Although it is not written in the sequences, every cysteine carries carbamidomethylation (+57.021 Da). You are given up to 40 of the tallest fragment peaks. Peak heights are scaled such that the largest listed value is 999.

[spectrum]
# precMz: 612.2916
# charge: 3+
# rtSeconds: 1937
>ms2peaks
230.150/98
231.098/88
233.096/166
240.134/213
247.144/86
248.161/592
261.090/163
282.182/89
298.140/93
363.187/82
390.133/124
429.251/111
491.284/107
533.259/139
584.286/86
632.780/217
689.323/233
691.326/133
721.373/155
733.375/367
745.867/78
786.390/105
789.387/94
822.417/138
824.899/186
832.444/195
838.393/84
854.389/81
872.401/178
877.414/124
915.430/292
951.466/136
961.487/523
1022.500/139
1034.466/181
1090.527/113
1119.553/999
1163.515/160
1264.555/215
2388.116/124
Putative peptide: GEASIITEGEDEKEAEK (confident, 99%)
Elemental formula: C75H123N19O34; Intensity explained: 23%; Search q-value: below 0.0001; From protein: FecR domain-containing protein (FUT82_09700, A0A0B7GVK9); Measured neutral mass: 1833.853 Da; Order not shown by the fragments: G1-E2, G9-D11, E12-K17
Fragment assignments: 632.78: y(11)(2+) | 689.32: y(12)(2+) | 733.38: y(6) | 745.87: y(13)(2+) | 789.39: y(14)(2+) | 824.90: y(15)(2+) | 1034.47: y(9) | 1163.52: y(10) | 1264.56: y(11)

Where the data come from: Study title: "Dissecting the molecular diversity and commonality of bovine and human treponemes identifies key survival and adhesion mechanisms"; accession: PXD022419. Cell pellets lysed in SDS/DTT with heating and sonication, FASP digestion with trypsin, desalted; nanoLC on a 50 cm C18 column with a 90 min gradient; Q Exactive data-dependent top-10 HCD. Sample conditions: organism: Treponema phagedenis; material: cell pellet. Digestion: trypsin. Spectra from Q Exactive.